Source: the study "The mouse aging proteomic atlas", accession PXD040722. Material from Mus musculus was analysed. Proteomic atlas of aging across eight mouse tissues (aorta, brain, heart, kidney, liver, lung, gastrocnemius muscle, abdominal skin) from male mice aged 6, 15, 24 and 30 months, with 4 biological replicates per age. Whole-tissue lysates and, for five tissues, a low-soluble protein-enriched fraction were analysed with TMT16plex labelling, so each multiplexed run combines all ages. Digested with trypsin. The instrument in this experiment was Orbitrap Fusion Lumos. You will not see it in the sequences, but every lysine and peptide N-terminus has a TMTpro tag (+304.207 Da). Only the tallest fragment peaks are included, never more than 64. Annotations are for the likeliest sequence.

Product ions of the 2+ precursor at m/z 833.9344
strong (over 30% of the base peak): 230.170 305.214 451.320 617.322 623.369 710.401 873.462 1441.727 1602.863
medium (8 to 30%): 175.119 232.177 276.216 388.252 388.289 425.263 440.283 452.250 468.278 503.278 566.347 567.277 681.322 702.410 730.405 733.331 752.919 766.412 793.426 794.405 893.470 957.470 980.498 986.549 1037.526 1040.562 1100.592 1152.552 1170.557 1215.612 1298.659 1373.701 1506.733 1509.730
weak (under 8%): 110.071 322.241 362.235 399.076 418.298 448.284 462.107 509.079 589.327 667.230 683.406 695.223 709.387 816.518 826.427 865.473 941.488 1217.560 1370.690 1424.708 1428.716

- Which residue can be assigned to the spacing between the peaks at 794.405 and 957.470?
  A residue mass of 163.063, that of tyrosine (Y), matches the observed gap of 163.065.

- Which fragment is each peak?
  {"305.214": "whole tag", "451.320": "y1", "452.250": "b1", "503.278": "b2-CH4SO", "566.347": "y2", "567.277": "b2", "617.322": "b3-CH4SO", "623.369": "y3", "681.322": "b3", "710.401": "y4", "730.405": "b4-CH4SO", "766.412": "a4", "794.405": "b4", "873.462": "y5", "893.470": "b5-CH4SO", "957.470": "b5", "980.498": "b6-CH4SO", "986.549": "y6", "1037.526": "b7-CH4SO", "1100.592": "y7", "1152.552": "b8-CH4SO", "1215.612": "y8"}

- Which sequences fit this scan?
  M(+15.99)DNIYSGDK
Match probability: 99%